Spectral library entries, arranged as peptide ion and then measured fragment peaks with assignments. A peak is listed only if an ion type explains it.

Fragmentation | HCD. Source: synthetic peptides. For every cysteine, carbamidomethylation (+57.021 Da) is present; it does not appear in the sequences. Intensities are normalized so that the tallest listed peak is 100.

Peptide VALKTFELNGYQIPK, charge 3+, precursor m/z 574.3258
120.081	27	F immonium
129.102	56	y1-H2O
136.076	27	Y immonium
143.118	46	a2
147.113	19	y1
171.113	63	b2
226.155	13	y2-H2O
228.134	14	int(LN)
244.165	100	y2
349.151	12	int(GYQ)
357.250	19	y3
395.229	18	b7^2
485.309	17	y4
648.372	20	y5
705.393	76	y6
719.390	18	y12^2
767.422	34	y13-NH3^2
775.932	51	y13^2
776.435	53	y13^2 13C
789.450	80	b7
802.938	27	y14-NH3^2
811.449	37	y14^2
819.436	72	y7
902.533	31	b8
932.521	12	y8
Match confidence: high, 99%

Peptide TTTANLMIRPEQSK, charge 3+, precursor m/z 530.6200
129.102	4	y1-H2O
130.086	7	y1-NH3
147.113	2	y1
173.092	2	y3-NH3^2
175.108	17	a2
185.092	4	b2-H2O
203.103	16	b2
286.140	4	b3-H2O
287.134	1	int(TAN)
429.246	1	y7^2
463.251	2	y12^3
494.768	3	y8^2
496.933	2	y13^3
524.613	8	parent-H2O^3
551.308	4	y9^2
588.299	2	y5
608.330	15	y10^2
643.848	22	y11^2
685.370	3	y12-H2O^2
685.865	3	y12-NH3^2
694.372	100	y12^2
735.892	1	y13-H2O^2
736.391	1	y13-H2O^2 13C
744.402	2	y6
744.896	8	y13^2
857.486	2	y7
988.527	2	y8
Match confidence: fairly high, 90%

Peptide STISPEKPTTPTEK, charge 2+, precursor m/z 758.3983
129.102	9	y1-H2O
130.086	5	y1-NH3
147.113	15	y1
189.087	18	b2
201.123	9	int(IS)
227.102	6	int(PE)
258.145	8	y2-H2O
276.156	11	y2
284.160	41	b3-H2O
302.171	18	b3
314.137	3	int(SPE)
355.197	27	int(PEK)
361.210	3	a4
371.192	19	b4-H2O
377.204	4	y3
389.203	42	b4
442.229	8	int(SPEK)
456.245	7	y4-H2O
474.255	54	y4
515.774	4	y9^2
564.301	81	y10^2
575.305	6	y5
598.815	3	y11-H2O^2
607.817	94	y11^2
615.298	9	b6
654.345	5	int(PEKPTT)
664.359	44	y12^2
676.347	4	y6
714.881	12	y13^2
743.386	11	b7
749.395	84	parent-H2O^2
755.395	4	y7-H2O
773.404	71	y7
901.496	18	y8
941.492	4	b9
1024.532	7	b10-H2O
1030.541	9	y9
1042.543	33	b10
1127.593	100	y10
1214.625	39	y11
1240.646	8	b12
1327.719	6	y12
1369.682	15	b13
Match confidence: high, 99%

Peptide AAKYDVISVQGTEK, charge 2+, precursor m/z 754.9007
129.102	98	y1-H2O
143.081	3	b2
147.113	9	y1
200.139	7	int(AK)
271.176	26	b3
276.156	5	y2
359.192	14	y3-H2O
377.203	3	y3
378.165	3	int(YDV)
406.245	6	a4
416.231	11	b4-H2O
434.243	39	b4
506.261	5	int(KYDV)
544.273	3	y5-H2O
545.255	5	y5-NH3
549.267	29	b5
562.284	21	y5
620.342	7	a6
648.335	41	b6
661.351	15	y6
674.858	3	y12-H2O^2
675.354	4	y12-NH3^2
683.864	100	y12^2
719.383	15	y13^2
730.375	3	y7-H2O
745.897	36	parent-H2O^2
746.395	39	parent-NH3^2
748.384	81	y7
761.418	40	b7
848.453	7	b8
861.468	72	y8
947.517	7	b9
960.536	37	y9
1220.611	4	y11-H2O
1238.627	91	y11
1362.691	6	b13
1366.720	4	y12
Match confidence: high, 99%